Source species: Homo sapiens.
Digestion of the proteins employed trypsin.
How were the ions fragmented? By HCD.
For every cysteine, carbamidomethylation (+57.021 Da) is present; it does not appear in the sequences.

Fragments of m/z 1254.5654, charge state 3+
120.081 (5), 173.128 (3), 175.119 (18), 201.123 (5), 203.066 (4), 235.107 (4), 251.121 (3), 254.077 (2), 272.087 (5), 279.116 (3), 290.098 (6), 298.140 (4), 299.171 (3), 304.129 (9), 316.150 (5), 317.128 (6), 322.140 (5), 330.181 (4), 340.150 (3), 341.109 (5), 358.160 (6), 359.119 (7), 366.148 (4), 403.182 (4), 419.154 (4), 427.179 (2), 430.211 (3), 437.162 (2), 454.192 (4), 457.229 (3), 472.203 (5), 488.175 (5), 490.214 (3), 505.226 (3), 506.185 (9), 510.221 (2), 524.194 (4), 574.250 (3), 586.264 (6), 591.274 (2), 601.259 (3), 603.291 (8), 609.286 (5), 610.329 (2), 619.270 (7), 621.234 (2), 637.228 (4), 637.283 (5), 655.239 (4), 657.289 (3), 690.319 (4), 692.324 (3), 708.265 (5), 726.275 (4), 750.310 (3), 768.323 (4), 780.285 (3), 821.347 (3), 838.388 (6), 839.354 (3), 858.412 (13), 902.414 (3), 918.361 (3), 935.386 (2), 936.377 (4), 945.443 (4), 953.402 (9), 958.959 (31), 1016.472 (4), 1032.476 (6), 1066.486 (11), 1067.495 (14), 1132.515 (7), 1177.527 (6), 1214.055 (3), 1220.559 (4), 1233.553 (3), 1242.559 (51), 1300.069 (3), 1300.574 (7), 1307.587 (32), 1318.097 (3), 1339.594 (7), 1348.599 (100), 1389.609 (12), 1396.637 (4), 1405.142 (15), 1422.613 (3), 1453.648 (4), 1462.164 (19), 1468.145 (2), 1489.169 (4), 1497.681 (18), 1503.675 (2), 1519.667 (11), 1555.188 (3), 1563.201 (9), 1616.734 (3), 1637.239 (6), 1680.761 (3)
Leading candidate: LSDSSFMANLPN[Deamidated]GYMTDLQRPDSSTSSPASPAMER (confidence 99%)
PTMs: deamidation on N12
Theoretical neutral mass: 3760.6655 Da
Matched intensity: 79%
Backbone bonds with an ion: 27 of 34
Protein: Synapsin-3 (SYN3, O14994)
Measured neutral mass: 3760.674 Da
Order not shown by the fragments: L1-S2, M15-T16, S24-T25, P28-A29, P31-E34
Annotation: 120.08 immonium F, 173.13 a2, 175.12 y1, 201.12 b2, 203.07 int. SD, 235.11 int. SF, 251.12 int. FM-CO, 272.09 int. SDS-H2O, 279.12 int. FM, 290.10 int. SDS, 298.14 b3-H2O, 299.17 int. ANL, 304.13 int. SSF-H2O, 316.15 b3, 317.13 int. MAN, 322.14 int. SSF, 366.15 int. SFM, 403.18 b4, 430.21 int. MANL, 472.20 b5-H2O, 490.21 b5, 586.26 y5-NH3, 603.29 y5, 609.29 a6, 619.27 b6-H2O, 637.28 b6, 690.32 y6, 750.31 b7-H2O, 768.32 b7, 821.35 b8-H2O, 838.39 y16++, 839.35 b8, 858.41 y8, 902.41 y17++, 935.39 b9-H2O, 936.38 b9-NH3, 945.44 y9, 953.40 b9, 958.96 y18++, 1016.47 y19++, 1032.48 y10, 1066.49 b10, 1067.50 b10 13C, 1132.52 y21++, 1214.06 y22++, 1220.56 y12, 1233.55 y23-H2O++, 1242.56 y23++, 1300.07 y24++, 1300.57 y24++ 13C, 1307.59 y13, 1339.59 y25-H2O++, 1348.60 y25++, 1396.64 y26-NH3++, 1405.14 y26++, 1422.61 y14, 1453.65 y27-NH3++, 1462.16 y27++, 1489.17 y28-NH3++, 1497.68 y28++, 1519.67 y15, 1563.20 y29++